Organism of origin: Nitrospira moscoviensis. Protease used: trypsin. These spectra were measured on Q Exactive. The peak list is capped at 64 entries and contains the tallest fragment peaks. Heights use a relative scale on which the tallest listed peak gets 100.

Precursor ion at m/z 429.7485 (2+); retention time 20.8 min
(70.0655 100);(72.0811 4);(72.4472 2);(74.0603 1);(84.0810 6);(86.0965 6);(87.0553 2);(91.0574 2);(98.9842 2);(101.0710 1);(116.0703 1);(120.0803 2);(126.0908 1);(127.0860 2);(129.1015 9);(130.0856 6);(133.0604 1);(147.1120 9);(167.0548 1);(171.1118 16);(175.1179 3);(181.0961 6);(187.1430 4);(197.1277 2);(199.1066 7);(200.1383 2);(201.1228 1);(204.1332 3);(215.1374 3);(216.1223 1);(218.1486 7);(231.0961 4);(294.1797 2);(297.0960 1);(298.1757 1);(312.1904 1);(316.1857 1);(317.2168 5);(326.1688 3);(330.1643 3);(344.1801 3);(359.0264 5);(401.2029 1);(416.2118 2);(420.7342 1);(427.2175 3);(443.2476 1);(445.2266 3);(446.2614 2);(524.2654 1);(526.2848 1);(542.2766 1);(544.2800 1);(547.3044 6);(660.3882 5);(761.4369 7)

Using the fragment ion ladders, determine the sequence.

The precursor is at m/z 429.7485, its charge is 2+, and its neutral mass is 857.482 Da.

With water plus a proton (19.018) as the starting point, the y ladder from the C-terminus reads:
y1 147.1120: +128.0942 = K
y2 218.1486: +71.0366 = A
y3 317.2168: +99.0682 = V
y4 446.2614: +129.0446 = E
y5 547.3044: +101.0430 = T
y6 660.3882: +113.0838 = L/I
y7 761.4369: +101.0487 = T
Going from the last y ion to the whole peptide (MH+): 97.05 = P

b-ion series, N-terminus onward, starting at 1.007 (a proton):
b2 199.1066: +198.0993 = perhaps P + T (order unknown)
b3 312.1904: +113.0838 = L/I
b5 542.2766: +230.0862 = perhaps E + T (order unknown)
Last b -> MH+ - H2O (whole peptide): 298.20 = an open gap

The assignment is PTLTEVAK, and calculation gives its mass as 857.486 Da. These steps cannot tell L from I.

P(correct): 0.99
Peaks accounted for: 70.0655 (imm(P)) | 72.0811 (imm(V)) | 74.0603 (imm(T)) | 84.0810 (imm(K-NH3)) | 86.0965 (imm(L/I)) | 129.1015 (y1-H2O) | 130.0856 (y1-NH3) | 147.1120 (y1) | 171.1118 (a2) | 181.0961 (b2-H2O) | 187.1430 (int. TL-CO) | 197.1277 (int. TL-H2O) | 199.1066 (b2) | 200.1383 (y2-H2O) | 201.1228 (y2-NH3) | 215.1374 (int. TL) | 218.1486 (y2) | 231.0961 (int. TE) | 294.1797 (b3-H2O) | 298.1757 (int. TLT-H2O) | 312.1904 (b3) | 316.1857 (int. TLT) | 317.2168 (y3) | 326.1688 (int. LTE-H2O) | 330.1643 (int. TEV) | 344.1801 (int. LTE) | 401.2029 (int. TEVA) | 443.2476 (int. LTEV) | 445.2266 (int. TLTE) | 446.2614 (y4) | 524.2654 (b5-H2O) | 542.2766 (b5) | 547.3044 (y5) | 660.3882 (y6) | 761.4369 (y7)